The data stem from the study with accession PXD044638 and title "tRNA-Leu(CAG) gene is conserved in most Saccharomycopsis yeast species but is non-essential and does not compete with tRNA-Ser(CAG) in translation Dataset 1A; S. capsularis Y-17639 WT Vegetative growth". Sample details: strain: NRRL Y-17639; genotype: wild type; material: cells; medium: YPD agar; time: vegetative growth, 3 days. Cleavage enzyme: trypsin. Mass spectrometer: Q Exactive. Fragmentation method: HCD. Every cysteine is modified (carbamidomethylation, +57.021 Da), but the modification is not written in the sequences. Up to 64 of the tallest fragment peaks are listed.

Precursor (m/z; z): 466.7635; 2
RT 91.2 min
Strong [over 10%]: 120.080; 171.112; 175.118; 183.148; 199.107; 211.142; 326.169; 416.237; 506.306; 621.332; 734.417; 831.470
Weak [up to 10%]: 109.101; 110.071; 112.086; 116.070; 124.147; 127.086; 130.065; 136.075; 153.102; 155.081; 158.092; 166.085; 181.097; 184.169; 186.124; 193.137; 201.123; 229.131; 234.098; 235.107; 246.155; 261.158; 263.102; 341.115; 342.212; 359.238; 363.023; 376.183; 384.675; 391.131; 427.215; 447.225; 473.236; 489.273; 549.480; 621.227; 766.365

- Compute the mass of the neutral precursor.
  931.512 Da = 2 × (m/z − 1.00728).

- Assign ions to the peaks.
  621.332 = y5; 183.148 = internal-PI-CO; 506.306 = y4; 734.417 = y6; 171.112 = a2; 416.237 = y7 2+; 175.118 = y1; 199.107 = b2; 120.080 = Imm-F; 211.142 = internal-PI; 831.470 = y7; 326.169 = internal-PID; 229.131 = y2-NH3; 246.155 = y2; 263.102 = internal-DF; 376.183 = internal-IDF; 359.238 = y3; 235.107 = internal-DF-CO; 158.092 = y1-NH3; 342.212 = y3-NH3; 261.158 = internal-FL; 427.215 = b4; 473.236 = internal-PIDF; 447.225 = internal-DFLA; 181.097 = b2-H2O; 112.086 = Imm-R-NH3

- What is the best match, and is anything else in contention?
  TPIDFLAR - confident

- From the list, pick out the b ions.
  b2 and b4.

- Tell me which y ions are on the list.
  y1, y2, y3, y4, y5, y6 and y7.